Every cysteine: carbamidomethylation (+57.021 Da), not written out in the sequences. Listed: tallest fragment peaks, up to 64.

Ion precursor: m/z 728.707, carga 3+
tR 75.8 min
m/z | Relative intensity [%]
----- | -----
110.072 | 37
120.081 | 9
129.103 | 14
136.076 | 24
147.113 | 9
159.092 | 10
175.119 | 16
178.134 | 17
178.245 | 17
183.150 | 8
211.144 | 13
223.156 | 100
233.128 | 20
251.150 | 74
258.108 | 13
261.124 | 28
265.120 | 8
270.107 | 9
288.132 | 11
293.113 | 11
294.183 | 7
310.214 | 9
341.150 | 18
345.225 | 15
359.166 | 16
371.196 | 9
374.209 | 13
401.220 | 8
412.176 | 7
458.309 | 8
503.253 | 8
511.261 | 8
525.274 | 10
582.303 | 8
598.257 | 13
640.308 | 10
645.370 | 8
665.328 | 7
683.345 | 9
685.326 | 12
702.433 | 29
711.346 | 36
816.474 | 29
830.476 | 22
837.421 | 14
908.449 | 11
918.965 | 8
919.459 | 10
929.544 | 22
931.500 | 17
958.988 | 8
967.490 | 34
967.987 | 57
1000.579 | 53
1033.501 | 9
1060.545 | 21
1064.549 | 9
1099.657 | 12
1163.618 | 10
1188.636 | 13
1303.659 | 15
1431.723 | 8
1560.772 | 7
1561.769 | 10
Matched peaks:
- y1 +R, 175.119
- y3 +GL, 345.225
- y4 +L, 458.309
- y6 +PF, 702.433
- y7 +N, 816.474
- y8 +D, 931.500
- y9 +E, 1060.545
- y10 +K, 1188.636
- y11 +D, 1303.659
- y12 +Q, 1431.723
- y13 +E, 1560.772
- y14++ +L, 837.421
- y15++ +Y, 918.965
- y16++ +P, 967.490
- b2 +HL, 251.150
- b4 +PY, 511.261
- y16-NH3++, 958.988
- a2, 223.156
- internal-LP-CO, 183.150
- internal-LP, 211.144
- internal-PY-CO, 233.128
- internal-EQ, 258.108
- internal-PY, 261.124
- internal-LPY, 374.209
- internal-PYLE, 503.253
- imm(H), 110.072
- imm(F), 120.081
- imm(Y), 136.076
- y15++ 13C, 919.459
- y16++ 13C, 967.987
- y13 13C, 1561.769
Likeliest peptide: HLPYLEQDKEDNPFLGLR, 99%
Modifications: none
Formula: C99H150N26O30
Theoretical neutral mass: 2183.1011 Da
Matched intensity: 60%
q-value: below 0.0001
Stretches of unproven order: H1-L2, P13-F14, G16-L17

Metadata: Material from Moorella thermoacetica ATCC 39073 was analysed. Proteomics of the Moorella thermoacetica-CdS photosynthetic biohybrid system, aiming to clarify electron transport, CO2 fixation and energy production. Conditions of this sample: strain: ATCC 39073. The digest was prepared with trypsin. Spectra were acquired by HCD fragmentation; the instrument was Orbitrap Fusion Lumos.